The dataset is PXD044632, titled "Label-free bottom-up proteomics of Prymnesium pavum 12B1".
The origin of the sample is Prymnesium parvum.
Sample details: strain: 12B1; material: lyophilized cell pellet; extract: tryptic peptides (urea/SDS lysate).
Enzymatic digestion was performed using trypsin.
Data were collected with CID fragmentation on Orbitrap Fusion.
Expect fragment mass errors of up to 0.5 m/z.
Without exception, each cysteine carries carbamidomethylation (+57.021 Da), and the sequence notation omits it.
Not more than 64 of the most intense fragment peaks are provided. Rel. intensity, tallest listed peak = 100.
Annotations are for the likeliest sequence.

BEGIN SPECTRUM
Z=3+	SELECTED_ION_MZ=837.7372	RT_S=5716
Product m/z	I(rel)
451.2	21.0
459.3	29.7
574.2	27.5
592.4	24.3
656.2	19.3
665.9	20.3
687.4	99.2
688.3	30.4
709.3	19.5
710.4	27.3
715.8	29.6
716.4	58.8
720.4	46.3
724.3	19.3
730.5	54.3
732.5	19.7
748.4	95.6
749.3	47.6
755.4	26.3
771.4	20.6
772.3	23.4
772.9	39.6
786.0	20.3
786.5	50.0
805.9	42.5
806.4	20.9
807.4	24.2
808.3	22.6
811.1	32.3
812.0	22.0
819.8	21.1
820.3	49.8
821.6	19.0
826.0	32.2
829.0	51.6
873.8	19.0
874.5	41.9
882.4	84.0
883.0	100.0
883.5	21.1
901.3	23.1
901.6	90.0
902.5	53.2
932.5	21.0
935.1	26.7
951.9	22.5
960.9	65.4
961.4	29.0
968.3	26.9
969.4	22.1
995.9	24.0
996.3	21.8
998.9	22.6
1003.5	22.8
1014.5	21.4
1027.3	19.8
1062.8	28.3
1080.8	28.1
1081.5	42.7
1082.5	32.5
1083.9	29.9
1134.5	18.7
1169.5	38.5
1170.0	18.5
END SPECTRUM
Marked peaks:
y4	459.3
y6	687.4
y7	786.5
y8	901.6
y9	1014.5
y14²⁺	715.8
y15²⁺	772.9
y17²⁺	882.4
y20²⁺	996.3
b5	592.4
b7	748.4
b10	1081.5
b16²⁺	805.9
b20²⁺	1027.3
b21²⁺	1062.8
b23²⁺	1169.5
b5-H2O	574.2
y19²⁺ or b19-H2O²⁺	960.9
y6 13C	688.3
y8 13C	902.5
b10 13C	1082.5
Top candidate: EIDYAGVGYLGGSSQIDVNNANVR [0.90]
Modified residues: none; Monoisotopic mass: 2510.2037 Da; Precursor error: -5.6 ppm; Matched intensity: 43%; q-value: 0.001; Protein: Photosystem II 12 kDa extrinsic protein (AB1Y20_023184, A0AB34JD60); Protein positions: 59-82; Protein's organism: Prymnesium parvum; Termini: one end was not made by the enzyme; Residues whose order the peaks leave open: E1-Y4, G6-V7, G8-Y9, G11-Q15, N22-V23